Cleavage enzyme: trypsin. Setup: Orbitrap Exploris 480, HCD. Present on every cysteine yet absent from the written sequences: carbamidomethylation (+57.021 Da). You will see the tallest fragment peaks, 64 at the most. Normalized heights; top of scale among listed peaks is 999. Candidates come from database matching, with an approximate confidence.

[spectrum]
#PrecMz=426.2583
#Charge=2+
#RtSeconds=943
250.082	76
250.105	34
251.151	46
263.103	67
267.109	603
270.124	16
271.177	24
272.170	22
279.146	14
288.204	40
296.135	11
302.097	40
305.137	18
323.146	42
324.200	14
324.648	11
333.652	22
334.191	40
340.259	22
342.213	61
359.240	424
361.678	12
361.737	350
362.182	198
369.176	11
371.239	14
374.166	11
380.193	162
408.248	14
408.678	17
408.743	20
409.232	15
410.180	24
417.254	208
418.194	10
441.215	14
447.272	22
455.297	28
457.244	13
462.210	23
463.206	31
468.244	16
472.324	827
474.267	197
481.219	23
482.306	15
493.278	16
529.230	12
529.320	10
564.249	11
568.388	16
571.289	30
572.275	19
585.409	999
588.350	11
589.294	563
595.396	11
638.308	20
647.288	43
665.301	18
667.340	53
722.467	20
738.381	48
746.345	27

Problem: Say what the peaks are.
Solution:
internal-HI	251.151
b2+	267.109
internal-ILL	340.259
y3-NH3+	342.213
y3+	359.240
y6++	361.737
b3-H2O+	362.182
b3+	380.193
precursor-H2O++	417.254
y4-NH3+	455.297
y4+	472.324
b4+	493.278
y5-NH3+	568.388
y5+	585.409
b5-H2O+	588.350
y6+	722.467

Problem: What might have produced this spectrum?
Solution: EHILLAR
Chance of being right: 0.95
Competing matches: n/a

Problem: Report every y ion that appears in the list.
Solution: y3, y4, y5 and y6.

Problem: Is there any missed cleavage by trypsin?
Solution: No site was missed.